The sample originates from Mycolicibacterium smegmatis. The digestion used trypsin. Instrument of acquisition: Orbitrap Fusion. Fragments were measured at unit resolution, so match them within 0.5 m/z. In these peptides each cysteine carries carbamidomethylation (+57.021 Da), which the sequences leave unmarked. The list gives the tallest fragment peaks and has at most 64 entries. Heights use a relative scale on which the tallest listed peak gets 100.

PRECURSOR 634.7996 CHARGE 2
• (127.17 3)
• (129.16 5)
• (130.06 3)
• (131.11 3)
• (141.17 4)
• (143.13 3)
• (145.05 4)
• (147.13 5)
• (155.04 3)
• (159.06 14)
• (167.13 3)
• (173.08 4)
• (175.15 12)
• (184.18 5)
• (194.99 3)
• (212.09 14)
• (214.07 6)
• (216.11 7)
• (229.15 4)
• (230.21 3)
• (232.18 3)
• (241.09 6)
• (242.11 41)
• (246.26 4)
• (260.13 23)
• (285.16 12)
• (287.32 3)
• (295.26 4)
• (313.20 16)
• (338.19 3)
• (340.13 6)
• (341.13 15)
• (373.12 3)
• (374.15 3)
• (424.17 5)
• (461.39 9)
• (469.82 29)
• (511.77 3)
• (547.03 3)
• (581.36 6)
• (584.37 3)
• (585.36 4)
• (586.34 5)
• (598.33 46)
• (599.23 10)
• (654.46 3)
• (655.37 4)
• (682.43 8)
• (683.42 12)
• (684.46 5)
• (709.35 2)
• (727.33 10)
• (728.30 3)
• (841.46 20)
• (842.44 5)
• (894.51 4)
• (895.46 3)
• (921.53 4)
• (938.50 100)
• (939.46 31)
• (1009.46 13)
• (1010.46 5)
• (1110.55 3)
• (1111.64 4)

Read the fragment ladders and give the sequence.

Given a precursor m/z of 634.7996 and a charge of 2+, the neutral mass equals 1267.585 Da.

Reading from the C-terminal end, the y series starts at water plus a proton (19.018):
y1 175.15: +156.13 = R
y2 338.19: +163.04 = Y
y4 598.33: +260.14 = perhaps E + M, or F + L/I, or L/I + M(+15.99), or P + Y (order unknown)
y5 727.33: +129.00 = E
y6 841.46: +114.13 = N
y7 938.50: +97.04 = P
y8 1009.46: +70.96 = A
y9 1110.55: +101.09 = T
MH+ - last y ion: 158.04 = perhaps A + S, or G + T (order unknown)

The b-ion series, read from the N-terminus, with a start of 1.007 (one proton):
b2 159.06: +158.05 = perhaps A + S, or G + T (order unknown)
b3 260.13: +101.07 = T

Reading, N- to C-terminus: {158.05}TAPNE{260.14}YR (unresolved stretches are given as masses).

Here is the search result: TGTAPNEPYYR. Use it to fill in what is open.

TG weighs 158.069, for the gap of 158.05.
PY weighs 260.116, for the gap of 260.14.
Peptide mass: 1267.583 Da (calculated).

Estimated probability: 0.99
Matched peaks:
- 141.17: b2-H2O
- 159.06: b2
- 175.15: y1
- 232.18: a3
- 242.11: b3-H2O
- 260.13: b3
- 313.20: b4-H2O
- 338.19: y2
- 469.82: y7(2+)
- 581.36: y4-NH3
- 584.37: y10(2+)
- 598.33: y4
- 599.23: y4 13C
- 709.35: y5-H2O
- 727.33: y5
- 728.30: y5 13C
- 841.46: y6
- 842.44: y6 13C
- 938.50: y7
- 939.46: y7 13C
- 1009.46: y8
- 1010.46: y8 13C
- 1110.55: y9